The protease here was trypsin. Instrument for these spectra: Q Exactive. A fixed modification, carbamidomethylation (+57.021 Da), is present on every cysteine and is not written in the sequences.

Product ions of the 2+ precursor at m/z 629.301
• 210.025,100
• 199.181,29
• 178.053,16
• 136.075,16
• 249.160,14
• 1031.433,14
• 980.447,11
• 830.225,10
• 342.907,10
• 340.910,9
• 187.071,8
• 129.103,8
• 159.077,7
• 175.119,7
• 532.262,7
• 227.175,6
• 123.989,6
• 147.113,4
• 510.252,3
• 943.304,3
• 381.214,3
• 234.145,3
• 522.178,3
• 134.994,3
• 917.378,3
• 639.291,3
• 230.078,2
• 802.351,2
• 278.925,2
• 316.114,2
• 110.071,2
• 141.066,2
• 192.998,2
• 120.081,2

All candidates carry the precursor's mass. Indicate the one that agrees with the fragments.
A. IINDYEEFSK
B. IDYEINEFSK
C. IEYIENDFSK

A, that is, IINDYEEFSK.

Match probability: 99%
Peak labels: [(147.113, "y1"), (234.145, "y2"), (381.214, "y3"), (510.252, "y4"), (639.291, "y5"), (802.351, "y6"), (917.378, "y7"), (1031.433, "y8"), (227.175, "b2"), (129.103, "y1-H2O"), (199.181, "a2"), (120.081, "imm F"), (136.075, "imm Y")]